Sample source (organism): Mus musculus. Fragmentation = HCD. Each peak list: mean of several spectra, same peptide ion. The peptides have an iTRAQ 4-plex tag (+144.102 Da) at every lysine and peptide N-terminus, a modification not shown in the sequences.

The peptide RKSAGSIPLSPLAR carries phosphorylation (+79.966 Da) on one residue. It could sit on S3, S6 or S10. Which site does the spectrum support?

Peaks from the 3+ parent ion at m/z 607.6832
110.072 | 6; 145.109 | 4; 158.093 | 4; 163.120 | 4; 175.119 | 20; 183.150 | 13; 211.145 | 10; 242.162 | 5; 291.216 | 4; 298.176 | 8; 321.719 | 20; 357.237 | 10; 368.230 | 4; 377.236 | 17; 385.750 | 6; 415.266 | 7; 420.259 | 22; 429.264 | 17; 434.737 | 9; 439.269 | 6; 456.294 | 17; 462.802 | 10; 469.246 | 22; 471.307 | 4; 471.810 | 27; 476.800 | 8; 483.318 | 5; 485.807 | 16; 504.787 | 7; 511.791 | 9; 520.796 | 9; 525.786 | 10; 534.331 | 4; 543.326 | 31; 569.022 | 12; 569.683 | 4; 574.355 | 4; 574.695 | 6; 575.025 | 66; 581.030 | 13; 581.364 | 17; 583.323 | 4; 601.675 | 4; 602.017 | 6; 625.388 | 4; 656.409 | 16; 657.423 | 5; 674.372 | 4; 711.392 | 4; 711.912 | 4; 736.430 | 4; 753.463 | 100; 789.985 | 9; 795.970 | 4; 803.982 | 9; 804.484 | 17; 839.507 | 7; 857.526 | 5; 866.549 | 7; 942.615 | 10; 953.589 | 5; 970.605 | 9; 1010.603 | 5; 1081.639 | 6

ion(s): b5(2+) at 434.737, y9 at 953.589 and y11 at 1081.639 | fits: S3 | does not fit: S6. Evidence: y7(2+) at 377.236, y6 at 656.409 and y7 at 753.463. Fits S3. Does not fit S10. It is on S3, making the peptide RKS(ph)AGSIPLSPLAR.

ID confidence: confident, 99%
Matched peaks:
- whole tag, 145.11
- y1-17, 158.09
- y1, 175.12
- IP-28 internal, 183.15
- IP internal, 211.15
- SIP internal, 298.18
- b3-98(2+), 321.72
- b4-98(2+), 357.24
- y7-18(2+), 368.23
- y7(2+), 377.24
- b5-98(2+), 385.75
- b6-98(2+), 429.26
- b5(2+), 434.74
- y4-17, 439.27
- y4, 456.29
- b6-18(2+), 469.25
- b7-98(2+), 485.81
- b7-18(2+), 525.79
- b8-98(2+), 534.33
- y5, 543.33
- precursor-98(3+), 575.03
- b8(2+), 583.32
- y6, 656.41
- y6 isotope, 657.42
- b10-18(2+), 674.37
- y7-17, 736.43
- y7, 753.46
- b6-98, 857.53
- y8, 866.55
- y9, 953.59
- b7-98, 970.61
- y10, 1010.60
- y11, 1081.64